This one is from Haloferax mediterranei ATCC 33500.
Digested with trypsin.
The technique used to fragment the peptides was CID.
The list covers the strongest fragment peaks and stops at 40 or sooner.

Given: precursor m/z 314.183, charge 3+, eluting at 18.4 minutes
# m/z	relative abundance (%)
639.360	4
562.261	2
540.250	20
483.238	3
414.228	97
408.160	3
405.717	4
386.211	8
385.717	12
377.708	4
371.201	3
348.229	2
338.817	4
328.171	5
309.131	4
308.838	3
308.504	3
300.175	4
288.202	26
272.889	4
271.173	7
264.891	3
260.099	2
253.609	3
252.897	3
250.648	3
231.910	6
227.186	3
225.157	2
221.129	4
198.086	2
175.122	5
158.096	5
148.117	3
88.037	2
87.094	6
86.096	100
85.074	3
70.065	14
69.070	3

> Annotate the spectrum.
{"70.065": "Imm-P", "86.096": "Imm-L/I", "175.122": "y(1)", "221.129": "b(4)++", "250.648": "y(4)++", "271.173": "y(2)-NH3", "288.202": "y(2)", "308.504": "precursor-NH3+++", "328.171": "int(GNR)", "385.717": "y(6)++", "386.211": "y(3)-NH3", "405.717": "y(7)-NH3++", "414.228": "y(7)++", "639.360": "y(5)-NH3"}

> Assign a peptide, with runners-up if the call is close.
{"IGNRPDLR": "98%"}

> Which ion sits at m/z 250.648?
The peak at m/z 250.648 is assigned to y(4)++, which represents the last 4 residues (PDLR), charge 2+.

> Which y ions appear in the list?
y1, y2, y4, y6 and y7.

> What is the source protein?
Serine protease (HFX_6076, I3RAE3), residues 473 to 480 (other genes whose proteins hold it: 1).